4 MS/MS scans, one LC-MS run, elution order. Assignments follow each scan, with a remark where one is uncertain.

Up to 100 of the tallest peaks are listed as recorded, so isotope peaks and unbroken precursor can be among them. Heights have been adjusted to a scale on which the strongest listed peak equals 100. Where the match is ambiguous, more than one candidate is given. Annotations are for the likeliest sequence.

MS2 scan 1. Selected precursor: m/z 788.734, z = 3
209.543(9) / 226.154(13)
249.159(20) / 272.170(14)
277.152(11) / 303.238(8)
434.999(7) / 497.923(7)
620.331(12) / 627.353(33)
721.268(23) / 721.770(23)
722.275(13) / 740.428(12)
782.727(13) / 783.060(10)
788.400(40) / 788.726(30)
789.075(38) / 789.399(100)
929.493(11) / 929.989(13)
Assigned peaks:
PK internal	226.154
a2	249.159
b2	277.152
y5	627.353
y6	740.428
prec-H2O³⁺	782.727
prec-H2O³⁺ M+1	783.060
y16²⁺	929.493
y16²⁺ M+1	929.989
Top candidate: YLDDPKKSYGEAEQIHTITR
Conf.: uncertain
Observed mass: 2363.180 Da

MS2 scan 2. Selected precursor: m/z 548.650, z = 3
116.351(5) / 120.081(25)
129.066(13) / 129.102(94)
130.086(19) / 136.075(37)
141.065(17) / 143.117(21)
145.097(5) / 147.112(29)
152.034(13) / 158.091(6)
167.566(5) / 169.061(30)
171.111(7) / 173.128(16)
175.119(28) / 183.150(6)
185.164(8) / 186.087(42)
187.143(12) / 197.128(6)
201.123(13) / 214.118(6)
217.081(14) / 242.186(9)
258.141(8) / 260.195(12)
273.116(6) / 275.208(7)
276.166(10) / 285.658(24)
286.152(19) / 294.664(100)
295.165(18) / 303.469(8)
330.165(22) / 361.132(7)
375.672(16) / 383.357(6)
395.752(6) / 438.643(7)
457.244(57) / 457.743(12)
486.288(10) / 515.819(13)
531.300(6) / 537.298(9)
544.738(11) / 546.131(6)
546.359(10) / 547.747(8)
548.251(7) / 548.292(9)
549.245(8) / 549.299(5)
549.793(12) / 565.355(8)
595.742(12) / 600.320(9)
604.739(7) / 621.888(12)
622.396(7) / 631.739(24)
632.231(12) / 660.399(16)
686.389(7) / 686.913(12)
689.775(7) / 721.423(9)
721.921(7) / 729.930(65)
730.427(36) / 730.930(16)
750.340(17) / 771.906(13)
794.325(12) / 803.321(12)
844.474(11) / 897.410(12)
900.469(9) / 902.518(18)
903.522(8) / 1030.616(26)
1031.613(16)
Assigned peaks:
y1-H2O	129.102
y1-NH3	130.086
y1	147.112
a2	158.091
b2-NH3	169.061
b2	186.087
b3	273.116
y2	275.208
SEL internal	330.165
y9²⁺	515.819
y5	546.359
y10²⁺	565.355
y11²⁺	621.888
y11²⁺ M+1	622.396
y6	660.399
y13-NH3²⁺	721.423
y13-NH3²⁺ M+1	721.921
y13²⁺	729.930
y13²⁺ M+1	730.427
y13²⁺ M+2	730.930
y8	902.518
y8 M+1	903.522
y9	1030.616
y9 M+1	1031.613
Top candidate: GQSELVKEINASLKK
Conf.: secure
Share of listed intensity explained: 38%; Observed mass: 1642.928 Da

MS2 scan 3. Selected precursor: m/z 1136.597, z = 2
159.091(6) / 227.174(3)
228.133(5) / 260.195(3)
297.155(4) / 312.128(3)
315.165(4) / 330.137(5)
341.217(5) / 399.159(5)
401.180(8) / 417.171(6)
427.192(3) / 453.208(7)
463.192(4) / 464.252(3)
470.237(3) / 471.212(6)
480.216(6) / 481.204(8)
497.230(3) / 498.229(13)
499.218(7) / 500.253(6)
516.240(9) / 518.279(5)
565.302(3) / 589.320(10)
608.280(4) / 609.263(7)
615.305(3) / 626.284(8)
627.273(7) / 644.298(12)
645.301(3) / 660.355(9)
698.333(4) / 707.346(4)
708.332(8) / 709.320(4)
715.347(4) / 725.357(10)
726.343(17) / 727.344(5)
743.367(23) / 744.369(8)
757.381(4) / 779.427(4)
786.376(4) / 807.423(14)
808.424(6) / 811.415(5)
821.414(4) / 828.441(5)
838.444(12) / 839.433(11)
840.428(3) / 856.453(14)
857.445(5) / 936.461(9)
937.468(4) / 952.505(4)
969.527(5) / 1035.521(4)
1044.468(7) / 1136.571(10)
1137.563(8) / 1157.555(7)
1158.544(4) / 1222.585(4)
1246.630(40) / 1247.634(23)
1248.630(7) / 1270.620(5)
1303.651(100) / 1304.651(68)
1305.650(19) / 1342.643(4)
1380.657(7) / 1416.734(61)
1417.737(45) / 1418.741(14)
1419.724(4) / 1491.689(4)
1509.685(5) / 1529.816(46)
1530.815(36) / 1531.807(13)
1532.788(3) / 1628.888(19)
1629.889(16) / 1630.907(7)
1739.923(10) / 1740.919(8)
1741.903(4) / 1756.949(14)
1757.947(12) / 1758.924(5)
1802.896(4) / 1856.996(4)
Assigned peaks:
II internal	227.174
VQ internal	228.133
y2	260.195
SVQ-H2O internal	297.155
b4-H2O	312.128
SVQ internal	315.165
b4	330.137
QVI internal	341.217
b5-H2O	399.159
b5	417.171
b6-H2O	498.229
b6-NH3	499.218
b6	516.240
y4	518.279
y5	589.320
y11-NH3²⁺	615.305
b7-H2O	626.284
b7-NH3	627.273
b7	644.298
b7 M+1	645.301
y6	660.355
b8-H2O	725.357
b8-NH3	726.343
b8-NH3 M+1	727.344
b8	743.367
b8 M+1	744.369
y7	807.423
y7 M+1	808.424
b9-H2O	838.444
b9-NH3	839.433
b9	856.453
y8	936.461
y8 M+1	937.468
b10-NH3	952.505
b10	969.527
y9	1035.521
y11	1246.630
y11 M+1	1247.634
y11 M+2	1248.630
y12	1303.651
y12 M+1	1304.651
y12 M+2	1305.650
y13	1416.734
y13 M+1	1417.737
y13 M+2	1418.741
y14	1529.816
y14 M+1	1530.815
y14 M+2	1531.807
y15	1628.888
y15 M+1	1629.889
y15 M+2	1630.907
y16-NH3	1739.923
y16-NH3 M+1	1740.919
y16	1756.949
y16 M+1	1757.947
Top candidate: AGSNSVQVIIGPNVEFAAEELK
Conf.: secure
Share of listed intensity explained: 79%; Observed mass: 2271.179 Da

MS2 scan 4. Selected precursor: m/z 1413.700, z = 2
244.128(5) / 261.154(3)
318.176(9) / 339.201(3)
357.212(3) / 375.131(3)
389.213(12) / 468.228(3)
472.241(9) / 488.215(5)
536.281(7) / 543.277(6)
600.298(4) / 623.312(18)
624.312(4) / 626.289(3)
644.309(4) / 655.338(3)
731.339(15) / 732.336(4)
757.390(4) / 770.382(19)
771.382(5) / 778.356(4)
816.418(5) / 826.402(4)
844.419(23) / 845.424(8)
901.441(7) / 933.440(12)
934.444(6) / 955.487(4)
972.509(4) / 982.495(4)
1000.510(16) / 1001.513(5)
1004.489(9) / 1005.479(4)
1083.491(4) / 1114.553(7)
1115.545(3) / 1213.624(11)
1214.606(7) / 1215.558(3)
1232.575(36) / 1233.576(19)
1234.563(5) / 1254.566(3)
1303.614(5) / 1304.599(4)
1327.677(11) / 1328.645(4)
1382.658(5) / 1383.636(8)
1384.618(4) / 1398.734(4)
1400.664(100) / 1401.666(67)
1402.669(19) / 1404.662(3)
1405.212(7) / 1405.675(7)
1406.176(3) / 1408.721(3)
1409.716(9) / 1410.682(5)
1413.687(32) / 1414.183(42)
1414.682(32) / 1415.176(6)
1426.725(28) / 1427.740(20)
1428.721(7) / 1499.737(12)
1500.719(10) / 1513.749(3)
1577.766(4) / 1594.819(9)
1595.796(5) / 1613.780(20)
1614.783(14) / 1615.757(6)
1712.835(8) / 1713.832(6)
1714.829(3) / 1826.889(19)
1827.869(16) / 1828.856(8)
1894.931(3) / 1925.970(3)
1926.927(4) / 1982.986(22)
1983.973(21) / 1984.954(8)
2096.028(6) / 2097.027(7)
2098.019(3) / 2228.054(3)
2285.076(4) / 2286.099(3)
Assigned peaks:
b2	244.128
y2	261.154
y3	318.176
b3-H2O	339.201
b3	357.212
DAGM internal	375.131
y4	389.213
PAPMA internal	468.228
b4	472.241
y5	536.281
b5	543.277
b6	600.298
y6	623.312
y6 M+1	624.312
b13-H2O²⁺	655.338
b7	731.339
b7 M+1	732.336
y7	770.382
y7 M+1	771.382
b8-H2O	826.402
b8	844.419
b8 M+1	845.424
b9	901.441
y8	933.440
y8 M+1	934.444
b10-H2O	982.495
b10	1000.510
b10 M+1	1001.513
y9	1004.489
b11	1114.553
b12	1213.624
y11-NH3	1215.558
y11	1232.575
y11 M+1	1233.576
y12	1303.614
b13	1327.677
y13-H2O	1382.658
y13-NH3	1383.636
a14	1398.734
y13	1400.664
y13 M+1	1401.666
y13 M+2	1402.669
b14-H2O	1408.721
b14-NH3	1409.716
b14	1426.725
b14 M+1	1427.740
y14	1499.737
b16	1594.819
y15	1613.780
y15 M+1	1614.783
y16	1712.835
y16 M+1	1713.832
y16 M+2	1714.829
y17	1826.889
y18	1925.970
y19	1982.986
y19 M+1	1983.973
Top candidate: DKIDAGMIGVNVNVPAPMAYFSFAGNK
Conf.: secure
Share of listed intensity explained: 70%; Observed mass: 2825.385 Da

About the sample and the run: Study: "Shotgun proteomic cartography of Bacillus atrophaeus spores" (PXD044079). The sample material stems from Bacillus atrophaeus ATCC 9372. Experimental condition: strain: ATCC 9372; material: spores; extract: SDS-PAGE single band, trypsin digest. Enzyme used for proteolysis: trypsin. The spectra were recorded on Q Exactive HF.